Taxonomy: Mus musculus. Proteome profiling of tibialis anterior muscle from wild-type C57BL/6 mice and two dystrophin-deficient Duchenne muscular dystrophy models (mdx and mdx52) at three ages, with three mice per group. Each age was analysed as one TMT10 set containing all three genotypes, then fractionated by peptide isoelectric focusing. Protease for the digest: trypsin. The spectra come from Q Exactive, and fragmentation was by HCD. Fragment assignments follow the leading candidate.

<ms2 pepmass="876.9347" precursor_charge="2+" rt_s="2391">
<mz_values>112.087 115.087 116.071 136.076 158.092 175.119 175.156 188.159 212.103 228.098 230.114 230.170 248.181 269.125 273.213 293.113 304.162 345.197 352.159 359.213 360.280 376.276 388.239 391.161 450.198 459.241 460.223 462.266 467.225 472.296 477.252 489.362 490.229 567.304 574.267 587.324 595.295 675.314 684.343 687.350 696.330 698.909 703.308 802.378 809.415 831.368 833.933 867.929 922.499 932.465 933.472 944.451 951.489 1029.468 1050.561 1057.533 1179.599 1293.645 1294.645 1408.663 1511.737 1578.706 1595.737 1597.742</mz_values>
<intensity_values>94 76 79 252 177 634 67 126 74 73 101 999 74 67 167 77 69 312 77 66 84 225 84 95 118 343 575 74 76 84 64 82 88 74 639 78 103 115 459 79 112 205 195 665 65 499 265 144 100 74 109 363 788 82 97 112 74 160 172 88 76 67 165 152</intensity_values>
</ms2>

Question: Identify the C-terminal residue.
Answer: The residue is arginine (R).

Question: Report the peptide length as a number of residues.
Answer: A total of 12 residues.

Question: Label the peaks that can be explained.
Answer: imm(R-17) (112.087), imm(Y) (136.076), y1-17 (158.092), y1 (175.119), int(TQ-18) (212.103), int(TQ) (230.114), tag ion (230.170), int(YE) (293.113), y2 (304.162), b1 (345.197), y3-17 (450.198), b2 (460.223), y3 (467.225), b3 (574.267), a4 (675.314), y5 (696.330), b4 (703.308), y6 (809.415), b5 (831.368), precursor-18^2 (867.929), y7 (922.499), b6 (944.451), y8 (1050.561), b7 (1057.533), y9 (1179.599), y10 (1293.645), y10 isotope (1294.645), y11 (1408.663)

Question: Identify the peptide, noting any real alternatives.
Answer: [TMT6plex]-DDNEQLITQYER, confident, 99%